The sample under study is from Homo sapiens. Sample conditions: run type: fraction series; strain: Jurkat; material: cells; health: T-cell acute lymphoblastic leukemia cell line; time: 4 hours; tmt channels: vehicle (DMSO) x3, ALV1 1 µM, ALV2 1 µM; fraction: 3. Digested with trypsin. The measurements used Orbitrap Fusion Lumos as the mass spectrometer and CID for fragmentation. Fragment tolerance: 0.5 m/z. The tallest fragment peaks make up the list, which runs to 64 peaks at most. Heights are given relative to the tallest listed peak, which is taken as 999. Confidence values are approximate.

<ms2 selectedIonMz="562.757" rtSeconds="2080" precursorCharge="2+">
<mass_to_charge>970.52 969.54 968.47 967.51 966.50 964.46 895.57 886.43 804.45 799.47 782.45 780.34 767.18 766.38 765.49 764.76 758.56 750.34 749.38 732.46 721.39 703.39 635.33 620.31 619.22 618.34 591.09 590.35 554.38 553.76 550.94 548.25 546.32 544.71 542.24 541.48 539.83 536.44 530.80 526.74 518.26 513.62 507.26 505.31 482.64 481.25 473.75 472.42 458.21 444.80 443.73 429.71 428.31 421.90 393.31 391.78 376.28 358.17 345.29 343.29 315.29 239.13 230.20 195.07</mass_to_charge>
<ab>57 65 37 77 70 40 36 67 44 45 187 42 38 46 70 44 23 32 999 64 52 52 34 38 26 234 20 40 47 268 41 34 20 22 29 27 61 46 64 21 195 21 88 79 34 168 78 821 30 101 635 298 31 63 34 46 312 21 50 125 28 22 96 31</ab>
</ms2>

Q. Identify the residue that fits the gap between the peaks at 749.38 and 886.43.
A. Observed difference: 137.05. Matching residue: histidine (H). Residue mass: 137.06.

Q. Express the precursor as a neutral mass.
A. Taking the proton mass 1.00728 off the m/z and then multiplying by 2 gives 1123.499 Da.

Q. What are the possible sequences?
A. (+229.16)-DC(+57.02)IMHGY
Conf.: high
Runners-up: none

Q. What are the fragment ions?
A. 749.38: b4 | 472.42: b6++ | 443.73: b5++ | 376.28: y3 | 553.76: precursor-H2O++ | 618.34: b3 | 507.26: y4 | 505.31: b2 | 886.43: b5 | 721.39: a4 | 345.29: b1 | 780.34: y6 | 590.35: a3 | 620.31: y5 | 750.34: b4 iso1 | 619.22: b3 iso1 | 239.13: y2 | 358.17: y3-H2O